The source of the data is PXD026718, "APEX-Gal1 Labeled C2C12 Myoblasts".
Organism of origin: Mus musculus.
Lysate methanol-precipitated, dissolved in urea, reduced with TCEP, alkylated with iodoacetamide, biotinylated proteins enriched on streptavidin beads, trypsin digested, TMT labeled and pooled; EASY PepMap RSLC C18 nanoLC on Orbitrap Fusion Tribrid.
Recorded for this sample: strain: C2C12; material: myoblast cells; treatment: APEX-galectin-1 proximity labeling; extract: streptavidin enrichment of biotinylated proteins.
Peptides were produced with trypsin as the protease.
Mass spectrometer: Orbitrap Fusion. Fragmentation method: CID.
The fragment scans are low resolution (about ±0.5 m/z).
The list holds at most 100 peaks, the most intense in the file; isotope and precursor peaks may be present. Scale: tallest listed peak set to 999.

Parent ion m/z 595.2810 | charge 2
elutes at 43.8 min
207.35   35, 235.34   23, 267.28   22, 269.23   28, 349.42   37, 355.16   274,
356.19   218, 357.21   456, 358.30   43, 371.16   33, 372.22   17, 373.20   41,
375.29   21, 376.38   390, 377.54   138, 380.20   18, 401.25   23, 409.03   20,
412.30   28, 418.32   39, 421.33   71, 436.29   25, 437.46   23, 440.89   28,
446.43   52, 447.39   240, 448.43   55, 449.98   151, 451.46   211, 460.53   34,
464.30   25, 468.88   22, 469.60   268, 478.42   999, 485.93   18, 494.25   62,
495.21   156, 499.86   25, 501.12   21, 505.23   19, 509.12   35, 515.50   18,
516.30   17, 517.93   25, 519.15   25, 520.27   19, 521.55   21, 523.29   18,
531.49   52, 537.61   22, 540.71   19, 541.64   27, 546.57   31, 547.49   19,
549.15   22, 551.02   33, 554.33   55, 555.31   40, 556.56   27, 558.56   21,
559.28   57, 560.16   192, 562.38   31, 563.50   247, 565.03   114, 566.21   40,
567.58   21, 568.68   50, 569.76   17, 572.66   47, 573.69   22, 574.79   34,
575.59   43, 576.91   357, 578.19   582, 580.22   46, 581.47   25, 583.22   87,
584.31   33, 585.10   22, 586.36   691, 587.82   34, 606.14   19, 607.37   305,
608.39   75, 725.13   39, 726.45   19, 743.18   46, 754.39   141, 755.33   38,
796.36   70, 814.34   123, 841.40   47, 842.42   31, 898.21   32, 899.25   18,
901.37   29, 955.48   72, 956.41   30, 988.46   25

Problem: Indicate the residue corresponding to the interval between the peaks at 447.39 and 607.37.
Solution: The interval measures 159.98 and matches cysteine (C) with carbamidomethylation, residue mass 160.03.

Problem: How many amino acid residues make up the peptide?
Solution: 9 residues in total.

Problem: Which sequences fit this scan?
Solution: AYGGSM(ox)C(cam)AK(tmt) (near certain, 99%)

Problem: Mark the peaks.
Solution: y7^2 (478.42), precursor-H2O^2 (586.36), y1 (376.38), y3 (607.37), y2 (447.39), y8^2 (560.16), y6^2 (449.98), y4 (754.39), y1 isotope (377.54), b8 (814.34), b6 (583.22), y3 isotope (608.39), y7 (955.48), b8-H2O (796.36), y2 isotope (448.43), y5 (841.40), b7 (743.18), y4 isotope (755.33), b6 isotope (584.31), y5 isotope (842.42), y7 isotope (956.41), b5 (436.29)

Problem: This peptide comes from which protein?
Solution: Large ribosomal subunit protein eL34 (Rpl34, Q9D1R9), residues 77 to 85.